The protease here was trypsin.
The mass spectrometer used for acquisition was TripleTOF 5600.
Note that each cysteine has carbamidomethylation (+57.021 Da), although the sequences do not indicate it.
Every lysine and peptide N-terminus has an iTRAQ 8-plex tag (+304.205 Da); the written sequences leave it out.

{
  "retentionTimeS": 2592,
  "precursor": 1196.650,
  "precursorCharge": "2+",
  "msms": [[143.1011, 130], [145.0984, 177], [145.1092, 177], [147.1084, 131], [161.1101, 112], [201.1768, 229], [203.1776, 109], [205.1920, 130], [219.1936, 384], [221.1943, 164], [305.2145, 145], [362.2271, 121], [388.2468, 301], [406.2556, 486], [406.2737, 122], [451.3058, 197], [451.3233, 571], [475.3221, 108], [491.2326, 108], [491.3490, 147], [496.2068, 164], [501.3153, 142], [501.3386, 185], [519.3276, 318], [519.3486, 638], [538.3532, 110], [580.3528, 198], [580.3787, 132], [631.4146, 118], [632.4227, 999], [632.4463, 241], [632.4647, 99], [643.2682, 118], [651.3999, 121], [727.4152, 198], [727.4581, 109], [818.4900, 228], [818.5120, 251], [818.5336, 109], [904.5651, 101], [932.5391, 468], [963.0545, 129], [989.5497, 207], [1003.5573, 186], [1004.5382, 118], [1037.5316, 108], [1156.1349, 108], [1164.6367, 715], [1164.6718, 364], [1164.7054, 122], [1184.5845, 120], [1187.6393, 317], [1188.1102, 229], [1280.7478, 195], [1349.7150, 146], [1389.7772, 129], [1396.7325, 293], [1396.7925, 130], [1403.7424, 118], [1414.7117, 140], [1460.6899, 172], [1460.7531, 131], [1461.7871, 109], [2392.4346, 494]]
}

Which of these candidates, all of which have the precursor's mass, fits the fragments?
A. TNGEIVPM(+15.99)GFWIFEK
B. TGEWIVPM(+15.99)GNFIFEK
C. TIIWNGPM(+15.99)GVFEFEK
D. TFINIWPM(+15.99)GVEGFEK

Choice C (TIIWNGPM(+15.99)GVFEFEK). The number of matched b and y ions is 4 for A, 4 for B, 12 for C and 4 for D.

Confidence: very strong, 99%
Annotated peaks: b_3 = 632.4227, b_2 = 519.3486, y_1 = 451.3233, b_1 = 406.2556, b_5 = 932.5391, precursor-H2O^2 = 1187.6393, b_4 = 818.5120, precursor-NH3^2 = 1188.1102, y_3 = 727.4152, y_2 = 580.3528, y_5 = 1003.5573, b_2-H2O = 501.3386, a_2 = 491.3490, whole tag = 305.2145, y_10 = 1460.7531, b_10 = 1389.7772, y_9 = 1403.7424, a_5 = 904.5651